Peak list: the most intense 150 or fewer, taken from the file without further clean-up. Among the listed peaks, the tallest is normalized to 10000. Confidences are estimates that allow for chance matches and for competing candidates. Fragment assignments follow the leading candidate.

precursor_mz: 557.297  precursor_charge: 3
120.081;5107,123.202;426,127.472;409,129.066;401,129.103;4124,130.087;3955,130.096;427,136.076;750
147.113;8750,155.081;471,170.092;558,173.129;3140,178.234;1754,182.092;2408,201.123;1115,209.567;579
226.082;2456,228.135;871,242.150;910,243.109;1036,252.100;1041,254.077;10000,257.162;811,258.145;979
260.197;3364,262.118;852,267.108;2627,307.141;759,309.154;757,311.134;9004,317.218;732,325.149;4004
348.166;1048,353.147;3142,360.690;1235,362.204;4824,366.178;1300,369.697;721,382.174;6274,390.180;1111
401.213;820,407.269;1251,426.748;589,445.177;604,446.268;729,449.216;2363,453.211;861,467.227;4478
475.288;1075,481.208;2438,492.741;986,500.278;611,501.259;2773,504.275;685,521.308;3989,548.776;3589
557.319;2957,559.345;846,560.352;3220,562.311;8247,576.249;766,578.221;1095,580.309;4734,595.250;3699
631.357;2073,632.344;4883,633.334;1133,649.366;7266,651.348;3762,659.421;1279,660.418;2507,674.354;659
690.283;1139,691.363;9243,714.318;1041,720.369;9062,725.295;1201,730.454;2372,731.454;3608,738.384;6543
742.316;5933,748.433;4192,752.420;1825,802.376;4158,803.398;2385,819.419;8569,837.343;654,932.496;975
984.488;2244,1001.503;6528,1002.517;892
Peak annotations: y1 +K 147.113; y3 +SQ 362.204; y4 +L 475.288; y6 +ES 691.363; y7 +Q 819.419; y8 +L 932.496; b2 +HE 267.108; b3 +V 366.178; b4 +T 467.227; b5 +I 580.309; b6 +A 651.348; b7 +S 738.384; b7++ 369.697; y1-H2O 129.103; y1-NH3 130.087; y2-H2O 257.162; y2-NH3 258.145; y7-H2O++ 401.213; b3-H2O 348.166; b4-H2O 449.216; b6-H2O 633.334; b7-H2O 720.369; b7-H2O++ 360.690
Top hit: HEVTIASLQESLSQK - near certain, 99%
Modifications: none | Chemical formula: C71H120N20O26 | Cleavages seen: 11 of 14 | Neutral mass: 1668.869 Da | Order not shown by the fragments: H1-E2, E10-S11, S13-Q14

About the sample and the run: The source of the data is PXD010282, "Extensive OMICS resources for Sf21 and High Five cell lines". The study's record names Spodoptera frugiperda and Trichoplusia ni. Conditions of this sample: strain: High Five; material: cells; extract: tryptic peptides, high pH reversed-phase prefractionated; method: MaxQuant Andromeda peak list, HCD FTMS. The proteins were cleaved with trypsin. Fragment peaks have been charge-reduced to 1+ wherever their charge could be determined.